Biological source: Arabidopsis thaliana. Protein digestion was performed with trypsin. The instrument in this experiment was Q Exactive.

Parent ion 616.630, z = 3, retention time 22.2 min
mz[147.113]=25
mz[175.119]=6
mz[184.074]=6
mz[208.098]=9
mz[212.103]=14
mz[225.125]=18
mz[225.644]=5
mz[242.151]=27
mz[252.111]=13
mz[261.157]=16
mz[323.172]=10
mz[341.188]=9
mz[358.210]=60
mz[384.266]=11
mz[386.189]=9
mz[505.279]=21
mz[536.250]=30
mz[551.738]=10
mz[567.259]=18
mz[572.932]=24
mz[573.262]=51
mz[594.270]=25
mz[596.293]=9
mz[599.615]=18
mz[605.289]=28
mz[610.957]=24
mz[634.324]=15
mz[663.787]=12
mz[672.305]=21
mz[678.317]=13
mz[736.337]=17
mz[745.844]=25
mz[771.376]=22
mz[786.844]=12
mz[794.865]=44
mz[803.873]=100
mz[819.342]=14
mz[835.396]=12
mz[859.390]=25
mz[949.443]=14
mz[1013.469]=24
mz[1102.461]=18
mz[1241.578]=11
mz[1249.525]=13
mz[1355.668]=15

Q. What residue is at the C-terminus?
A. Lysine, symbol K.

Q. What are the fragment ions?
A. 147.113 [y1] | 261.157 [y2] | 358.210 [y3] | 505.279 [y4] | 634.324 [y5] | 771.376 [y6] | 386.189 [y6++] | 1013.469 [y8] | 1241.578 [y10] | 678.317 [y11++] | 803.873 [y14++] | 536.250 [y14+++] | 242.151 [b2] | 736.337 [b7] | 835.396 [b8] | 949.443 [b9] | 672.305 [b12++] | 745.844 [b13++] | 341.188 [y3-NH3] | 794.865 [y14-H2O++] | 859.390 [y15-NH3++] | 225.125 [b2-NH3] | 663.787 [b12-NH3++] | 610.957 [precursor-NH3+++] | 212.103 [int(PN)] | 252.111 [int(HN)]

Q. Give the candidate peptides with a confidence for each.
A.
1. LQGGHNEVNQHEFPNK [99%]